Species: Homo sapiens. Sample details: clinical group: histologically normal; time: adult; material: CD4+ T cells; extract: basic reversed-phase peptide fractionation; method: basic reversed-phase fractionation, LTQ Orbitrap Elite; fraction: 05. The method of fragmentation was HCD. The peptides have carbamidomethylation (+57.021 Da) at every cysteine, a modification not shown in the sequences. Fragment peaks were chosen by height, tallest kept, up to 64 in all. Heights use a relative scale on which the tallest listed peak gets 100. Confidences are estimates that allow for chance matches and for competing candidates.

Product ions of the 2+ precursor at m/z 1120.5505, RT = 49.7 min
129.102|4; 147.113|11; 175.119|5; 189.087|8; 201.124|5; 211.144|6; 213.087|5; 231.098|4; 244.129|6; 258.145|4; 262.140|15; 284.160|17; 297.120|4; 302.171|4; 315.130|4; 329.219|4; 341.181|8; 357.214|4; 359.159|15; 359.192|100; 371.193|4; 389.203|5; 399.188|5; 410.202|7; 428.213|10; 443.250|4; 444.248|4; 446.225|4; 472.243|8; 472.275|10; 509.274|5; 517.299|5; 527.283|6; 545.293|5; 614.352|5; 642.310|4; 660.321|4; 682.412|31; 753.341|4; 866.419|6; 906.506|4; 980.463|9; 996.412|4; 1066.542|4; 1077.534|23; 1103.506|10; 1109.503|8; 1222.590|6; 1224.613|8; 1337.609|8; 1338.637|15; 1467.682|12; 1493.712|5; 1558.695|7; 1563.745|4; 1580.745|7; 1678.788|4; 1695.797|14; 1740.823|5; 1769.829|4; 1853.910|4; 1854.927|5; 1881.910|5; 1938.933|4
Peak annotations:
147.113  y1 +K
262.140  y2 +D
359.192  y3 +P
472.275  y4 +I
682.412  y6 +PL
906.506  y8 +SH
1066.542  y9 +C
1224.613  y11 +GT
1338.637  y12 +N
1467.682  y13 +E
1695.797  y15 +DL
1938.933  y18 +SGV
189.087  b2 +ST
302.171  b3 +L
389.203  b4 +S
446.225  b5 +G
545.293  b6 +V
660.321  b7 +D
1558.695  b15
1881.910  b18 +PLI
129.102  y1-H2O
244.129  y2-H2O
341.181  y3-H2O
1563.745  y14-NH3
1678.788  y15-NH3
284.160  b3-H2O
371.193  b4-H2O
428.213  b5-H2O
527.283  b6-H2O
642.310  b7-H2O
517.299  a6
1853.910  a18
201.124  LS internal
211.144  PL internal
213.087  PD internal
258.145  LSG internal
357.214  LSGV internal
359.159  SGVD internal
1854.927  a18 M+1
Proposed peptide: STLSGVDLENGTCSHPLIPDK
Confidence in the match: 99%
Mods: only the fixed ones; Elemental formula: C94H154N26O35S; Calculated mass: 2239.0791 Da; Mass error: +3.3 ppm; Intensity explained: 71%; Bonds covered: 16 of 20; From protein: Isoleucine--tRNA ligase, mitochondrial (IARS2, Q9NSE4); Location: 352-372; Organism: Homo sapiens; Measured neutral mass: 2239.086 Da; Residues the ladder does not order: S1-T2, G11-T12, S14-H15, P16-L17